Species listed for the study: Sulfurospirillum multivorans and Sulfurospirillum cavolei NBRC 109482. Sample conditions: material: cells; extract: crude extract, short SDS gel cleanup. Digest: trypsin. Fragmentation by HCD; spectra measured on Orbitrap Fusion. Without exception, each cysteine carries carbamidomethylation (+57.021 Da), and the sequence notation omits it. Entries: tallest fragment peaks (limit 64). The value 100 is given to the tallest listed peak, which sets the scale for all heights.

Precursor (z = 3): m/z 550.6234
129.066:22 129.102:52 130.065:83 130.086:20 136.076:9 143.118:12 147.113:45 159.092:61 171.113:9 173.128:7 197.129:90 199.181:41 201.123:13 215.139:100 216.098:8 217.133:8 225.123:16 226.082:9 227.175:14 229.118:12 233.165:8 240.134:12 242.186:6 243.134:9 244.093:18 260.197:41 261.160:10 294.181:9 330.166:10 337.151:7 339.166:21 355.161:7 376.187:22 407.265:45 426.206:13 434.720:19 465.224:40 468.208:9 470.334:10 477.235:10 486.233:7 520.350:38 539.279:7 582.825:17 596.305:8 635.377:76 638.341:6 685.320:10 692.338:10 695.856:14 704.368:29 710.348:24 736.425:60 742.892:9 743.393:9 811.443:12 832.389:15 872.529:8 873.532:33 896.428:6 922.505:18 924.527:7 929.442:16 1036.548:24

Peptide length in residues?
13 residues.

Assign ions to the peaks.
* 147.113 = y1
* 260.197 = y2
* 407.265 = y3
* 520.350 = y4
* 635.377 = y5
* 736.425 = y6
* 922.505 = y7
* 1036.548 = y8
* 582.825 = y9++
* 704.368 = y11++
* 243.134 = b2
* 129.102 = y1-H2O
* 130.086 = y1-NH3
* 242.186 = y2-H2O
* 638.341 = y10-H2O++
* 695.856 = y11-NH3++
* 225.123 = b2-H2O
* 339.166 = b3-H2O
* 468.208 = b4-H2O
* 596.305 = b5-H2O
* 710.348 = b6-H2O
* 896.428 = b7-H2O
* 215.139 = a2
* 201.123 = int DI-CO
* 216.098 = int NE-CO
* 226.082 = int NE-H2O
* 229.118 = int DI
* 233.165 = int IF-CO
* 244.093 = int NE
* 261.160 = int IF
* 330.166 = int TDI
* 376.187 = int DIF
* 477.235 = int TDIF
* 486.233 = int NEKN
* 159.092 = imm W

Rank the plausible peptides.
EINEKNWTDIFLK 99%

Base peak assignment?
The ion a2 gives the peak at m/z 215.139; it corresponds to the first 2 residues (EI), charge 1+, minus CO.